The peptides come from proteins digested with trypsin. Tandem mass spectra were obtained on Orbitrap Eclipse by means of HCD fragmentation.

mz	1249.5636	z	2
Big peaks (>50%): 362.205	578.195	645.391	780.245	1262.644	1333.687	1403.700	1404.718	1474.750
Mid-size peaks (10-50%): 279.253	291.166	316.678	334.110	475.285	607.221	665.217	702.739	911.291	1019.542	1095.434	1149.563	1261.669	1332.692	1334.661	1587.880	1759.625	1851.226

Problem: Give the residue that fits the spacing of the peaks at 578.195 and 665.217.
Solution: gap=87.022; residue=serine (S); residue mass=87.032

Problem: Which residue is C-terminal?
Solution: K = lysine.

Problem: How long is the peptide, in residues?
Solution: Residues: 24.

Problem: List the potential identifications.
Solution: (ac)-MMSDASDMLAAALEQMDGIIAGSK [99%]

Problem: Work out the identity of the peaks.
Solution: b5 (578.195), y15 (1474.750), y13 iso1 (1333.687), b7 (780.245), y4 (362.205), y7 (645.391), y14 (1403.700), y13 (1332.692), y5 (475.285), b8 (911.291), y12 (1261.669), b6 (665.217), y3 (291.166), b10 (1095.434)

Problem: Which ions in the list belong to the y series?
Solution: y3, y4, y5, y7, y12, y13, y14 and y15.